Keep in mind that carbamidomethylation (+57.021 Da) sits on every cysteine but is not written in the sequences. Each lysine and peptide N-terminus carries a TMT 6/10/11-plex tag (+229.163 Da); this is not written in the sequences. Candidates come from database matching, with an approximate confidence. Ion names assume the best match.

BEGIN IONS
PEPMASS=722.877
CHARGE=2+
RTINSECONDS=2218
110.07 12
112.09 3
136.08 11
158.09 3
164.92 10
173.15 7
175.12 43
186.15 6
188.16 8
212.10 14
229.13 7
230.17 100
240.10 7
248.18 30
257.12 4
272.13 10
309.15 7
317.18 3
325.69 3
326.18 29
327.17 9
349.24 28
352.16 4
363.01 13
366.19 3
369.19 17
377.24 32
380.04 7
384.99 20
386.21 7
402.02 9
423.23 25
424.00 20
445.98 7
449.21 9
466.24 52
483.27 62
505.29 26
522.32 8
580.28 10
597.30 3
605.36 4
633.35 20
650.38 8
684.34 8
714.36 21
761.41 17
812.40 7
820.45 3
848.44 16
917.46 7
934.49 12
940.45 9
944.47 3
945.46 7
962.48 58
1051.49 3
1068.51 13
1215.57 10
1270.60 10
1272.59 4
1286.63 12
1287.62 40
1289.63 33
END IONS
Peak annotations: 175.12 (y1 +R) | 386.21 (y3 +PN) | 483.27 (y4 +P) | 597.30 (y5 +N) | 684.34 (y6 +S) | 812.40 (y7 +Q) | 940.45 (y8 +Q) | 1068.51 (y9 +Q) | 377.24 (b1 +F) | 505.29 (b2 +Q) | 633.35 (b3 +Q) | 761.41 (b4 +Q) | 848.44 (b5 +S) | 962.48 (b6 +N) | 158.09 (y1-NH3) | 272.13 (y2-NH3) | 369.19 (y3-NH3) | 466.24 (y4-NH3) | 580.28 (y5-NH3) | 1051.49 (y9-NH3) | 944.47 (b6-H2O) | 945.46 (b6-NH3) | 349.24 (a1) | 605.36 (a3) | 820.45 (a5) | 934.49 (a6) | 714.36 (p-NH3++) | 212.10 (int NP) | 229.13 (int QQ-CO) | 257.12 (int QQ) | 309.15 (int NPP) | 112.09 (imm R-NH3) | 230.17 (cleaved tag)
Best match: FQQQSNPPNR, probability 99%
Molecular formula: C59[13C]4H98N19[15N]O19; Calculated monoisotopic mass: 1443.7422 Da; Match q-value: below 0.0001; Source protein: Protein TANC1 (Tanc1, Q0VGY8); Residues: 1730-1739; Observed mass: 1443.739 Da

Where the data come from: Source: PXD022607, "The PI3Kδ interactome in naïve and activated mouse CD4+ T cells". The material is from Mus musculus. Experimental condition: material: CD4+ T cell blasts; extract: streptavidin affinity purification; mixed: p110δ-AviTag vs control pull-down, unstimulated vs TCR-stimulated. Digested with trypsin. Tandem mass spectra were obtained on Q Exactive Plus by means of HCD fragmentation.